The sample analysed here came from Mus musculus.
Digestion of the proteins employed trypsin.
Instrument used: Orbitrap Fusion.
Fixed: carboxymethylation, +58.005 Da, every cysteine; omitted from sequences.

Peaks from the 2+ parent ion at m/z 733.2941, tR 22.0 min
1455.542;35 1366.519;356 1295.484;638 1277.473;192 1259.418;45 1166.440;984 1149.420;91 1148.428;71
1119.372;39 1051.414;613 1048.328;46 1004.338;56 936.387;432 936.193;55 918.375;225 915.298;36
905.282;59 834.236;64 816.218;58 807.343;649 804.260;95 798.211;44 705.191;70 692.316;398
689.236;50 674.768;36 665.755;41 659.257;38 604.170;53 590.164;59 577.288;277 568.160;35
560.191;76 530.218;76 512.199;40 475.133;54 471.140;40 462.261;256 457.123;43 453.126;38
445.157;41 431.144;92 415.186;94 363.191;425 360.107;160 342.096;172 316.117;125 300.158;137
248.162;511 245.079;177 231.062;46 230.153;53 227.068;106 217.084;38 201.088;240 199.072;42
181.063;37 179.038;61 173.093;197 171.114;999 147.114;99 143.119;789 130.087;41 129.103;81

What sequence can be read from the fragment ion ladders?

Precursor at m/z 733.2941 and 2+, hence neutral mass 1464.574 Da.

Take water plus a proton (19.018) as the start and read the y series from the C-terminus:
y1 147.114: +128.096 = K
y2 248.162: +101.048 = T
y3 363.191: +115.029 = D
y4 462.261: +99.070 = V
y5 577.288: +115.027 = D
y6 692.316: +115.028 = D
y7 807.343: +115.027 = D
y8 936.387: +129.044 = E
y9 1051.414: +115.027 = D
y10 1166.440: +115.026 = D
y11 1295.484: +129.044 = E
y12 1366.519: +71.035 = A
Beyond the last y ion, up to the whole peptide (MH+): 99.06 = V

b ladder, starting at 1.007 for a proton, read from the N-terminus:
b2 171.114: +170.107 = possibly A + V, or G + L/I (order not shown)
b3 300.158: +129.044 = E
b4 415.186: +115.028 = D
b5 530.218: +115.032 = D
b6 659.257: +129.039 = E
b 1004.338: +345.081 = residues left unassigned

The assignment is VAEDDEDDDVDTK, and calculation gives its mass as 1464.574 Da.

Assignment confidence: secure
Assigned peaks: 129.103 [y1-H2O] | 130.087 [y1-NH3] | 143.119 [a2] | 147.114 [y1] | 171.114 [b2] | 173.093 [int(AE-CO)] | 199.072 [int(DT-H2O)] | 201.088 [int(AE)] | 217.084 [int(DT)] | 227.068 [int(ED-H2O)] | 230.153 [y2-H2O] | 231.062 [int(DD)] | 245.079 [int(ED)] | 248.162 [y2] | 300.158 [b3] | 316.117 [int(AED)] | 342.096 [int(EDD-H2O)] | 360.107 [int(EDD)] | 363.191 [y3] | 415.186 [b4] | 431.144 [int(AEDD)] | 445.157 [int(DDDV)] | 462.261 [y4] | 475.133 [int(DDED)] | 512.199 [b5-H2O] | 530.218 [b5] | 577.288 [y5] | 659.257 [b6] | 692.316 [y6] | 807.343 [y7] | 918.375 [y8-H2O] | 936.387 [y8] | 1004.338 [b9] | 1051.414 [y9] | 1148.428 [y10-H2O] | 1149.420 [y10-NH3] | 1166.440 [y10] | 1277.473 [y11-H2O] | 1295.484 [y11] | 1366.519 [y12]